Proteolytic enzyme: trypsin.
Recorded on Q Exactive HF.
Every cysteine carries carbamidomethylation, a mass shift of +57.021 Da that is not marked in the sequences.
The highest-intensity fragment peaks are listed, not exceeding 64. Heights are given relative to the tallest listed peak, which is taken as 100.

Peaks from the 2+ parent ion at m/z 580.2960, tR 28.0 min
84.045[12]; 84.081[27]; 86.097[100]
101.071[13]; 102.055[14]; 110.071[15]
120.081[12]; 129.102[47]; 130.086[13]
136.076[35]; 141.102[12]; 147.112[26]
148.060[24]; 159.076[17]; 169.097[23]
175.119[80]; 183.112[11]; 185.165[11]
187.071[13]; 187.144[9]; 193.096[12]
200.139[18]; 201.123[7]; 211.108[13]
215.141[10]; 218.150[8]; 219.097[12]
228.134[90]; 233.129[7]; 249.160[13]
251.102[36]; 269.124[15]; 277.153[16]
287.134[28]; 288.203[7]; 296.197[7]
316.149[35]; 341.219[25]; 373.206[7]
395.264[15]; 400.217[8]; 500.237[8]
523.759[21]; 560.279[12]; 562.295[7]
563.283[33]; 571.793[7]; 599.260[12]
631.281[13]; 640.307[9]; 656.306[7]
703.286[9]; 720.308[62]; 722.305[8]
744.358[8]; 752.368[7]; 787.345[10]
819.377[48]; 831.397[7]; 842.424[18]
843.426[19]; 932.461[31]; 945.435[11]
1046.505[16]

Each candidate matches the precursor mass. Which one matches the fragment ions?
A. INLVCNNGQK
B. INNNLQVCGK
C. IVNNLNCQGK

It is A, INLVCNNGQK. Matched b and y ion counts: 9 for A, 5 for B and 3 for C.

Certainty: 0.99
Fragment annotation: 84.045 = Imm-Q-NH3, 84.081 = Imm-K-NH3, 86.097 = Imm-L/I, 101.071 = Imm-Q, 129.102 = y1-H2O+, 130.086 = y1-NH3+, 147.112 = y1+, 200.139 = a2+, 211.108 = b2-NH3+, 228.134 = b2+, 341.219 = b3+, 523.759 = y9++, 560.279 = y5+, 703.286 = y6-NH3+, 720.308 = y6+, 819.377 = y7+, 932.461 = y8+, 1046.505 = y9+